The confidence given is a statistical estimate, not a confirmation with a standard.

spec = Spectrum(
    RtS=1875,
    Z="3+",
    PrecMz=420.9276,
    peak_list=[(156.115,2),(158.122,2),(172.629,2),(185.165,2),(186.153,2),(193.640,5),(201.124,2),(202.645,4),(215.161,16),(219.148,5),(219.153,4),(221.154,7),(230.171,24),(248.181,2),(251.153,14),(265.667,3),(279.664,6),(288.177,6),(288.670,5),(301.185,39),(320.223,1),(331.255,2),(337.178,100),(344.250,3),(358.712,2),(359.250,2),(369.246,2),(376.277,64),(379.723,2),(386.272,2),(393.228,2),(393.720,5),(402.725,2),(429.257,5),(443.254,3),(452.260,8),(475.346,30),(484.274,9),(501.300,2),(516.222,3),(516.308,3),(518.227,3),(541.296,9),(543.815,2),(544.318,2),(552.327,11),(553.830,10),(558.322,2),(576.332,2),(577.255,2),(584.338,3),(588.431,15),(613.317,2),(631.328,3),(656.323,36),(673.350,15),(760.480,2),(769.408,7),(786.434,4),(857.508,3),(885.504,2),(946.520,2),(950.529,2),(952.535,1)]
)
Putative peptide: [TMT6plex]-RDGDLVK[TMT6plex], probability 99%
Monoisotopic mass: 1259.7603 Da | Explained intensity: 67% | Bond coverage: 6 of 6 | Taxon: Drosophila melanogaster | Neutral mass: 1259.761 Da
Annotation: 193.640: b1++, 230.171: tag ion, 251.153: b2++, 279.664: b3++, 337.178: b4++, 359.250: y1-NH3, 376.277: y1, 386.272: b1, 393.720: b5++, 443.254: b6++, 475.346: y2, 484.274: b2-NH3, 501.300: b2, 541.296: b3-NH3, 558.322: b3, 588.431: y3, 656.323: b4-NH3, 673.350: b4, 760.480: y5, 769.408: b5-NH3, 786.434: b5, 857.508: a6, 885.504: b6

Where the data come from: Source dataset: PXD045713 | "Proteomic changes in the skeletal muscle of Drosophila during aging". Sampled organism(s): Drosophila melanogaster. Recorded for this sample: run type: fraction series; strain: w1118; material: thorax (skeletal muscle), male; mixed conditions: age 1 week and 8 weeks; fraction: 10. Digestion was done with trypsin. Acquisition: HCD on Orbitrap Fusion.